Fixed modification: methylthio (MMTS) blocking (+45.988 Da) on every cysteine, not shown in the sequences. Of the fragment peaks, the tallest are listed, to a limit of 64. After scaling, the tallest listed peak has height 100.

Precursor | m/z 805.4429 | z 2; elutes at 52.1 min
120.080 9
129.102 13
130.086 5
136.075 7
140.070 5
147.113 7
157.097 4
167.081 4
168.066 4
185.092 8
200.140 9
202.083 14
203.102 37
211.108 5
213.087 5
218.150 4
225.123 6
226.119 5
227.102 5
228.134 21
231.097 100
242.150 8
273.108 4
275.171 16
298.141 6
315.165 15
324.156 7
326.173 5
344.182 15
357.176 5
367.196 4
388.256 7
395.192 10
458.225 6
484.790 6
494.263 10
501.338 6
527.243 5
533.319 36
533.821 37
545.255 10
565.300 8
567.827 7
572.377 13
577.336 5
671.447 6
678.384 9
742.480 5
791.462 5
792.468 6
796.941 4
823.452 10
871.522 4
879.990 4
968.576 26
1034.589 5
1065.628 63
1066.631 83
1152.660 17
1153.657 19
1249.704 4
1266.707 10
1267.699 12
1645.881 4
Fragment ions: 147.113 y1 +K; 218.150 y2 +A; 275.171 y3 +G; 388.256 y4 +L; 501.338 y5 +L; 572.377 y6 +A; 671.447 y7 +V; 742.480 y8 +A; 871.522 y9 +E; 968.576 y10 +P; 484.790 y10 2+; 1065.628 y11 +P; 533.319 y11 2+; 1152.660 y12 +S; 1266.707 y13 +N; 231.097 b2 +TE; 344.182 b3 +L; 458.225 b4 +N; 545.255 b5 +S; 129.102 y1-H2O; 130.086 y1-NH3; 200.140 y2-H2O; 567.827 y12-H2O 2+; 213.087 b2-H2O; 326.173 b3-H2O; 527.243 b5-H2O; 203.102 a2; 157.097 internal-SP-CO; 167.081 internal-SP-H2O; 185.092 internal-SP; 202.083 internal-NS; 227.102 internal-PE; 228.134 internal-LN; 242.150 internal-AVA; 298.141 internal-PEA; 315.165 internal-LNS; 324.156 internal-PPE; 357.176 internal-ELN; 395.192 internal-PPEA; 494.263 internal-PPEAV; 565.300 internal-PPEAVA; 533.821 y11 2+ 13C; 1066.631 y11 13C; 1153.657 y12 13C; 1267.699 y13 13C
Best match: TELNSPPEAVALLGAK [near certain]
Cleavages seen: 14 of 15; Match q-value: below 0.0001; Order not shown by the fragments: T1-E2

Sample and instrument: The biological material was derived from Diaphorina citri. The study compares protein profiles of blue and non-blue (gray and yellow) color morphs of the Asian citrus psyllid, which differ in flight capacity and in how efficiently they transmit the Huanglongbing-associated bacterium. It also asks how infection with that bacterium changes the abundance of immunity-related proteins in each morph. Protein digestion was performed with trypsin. Spectrometer: Q Exactive.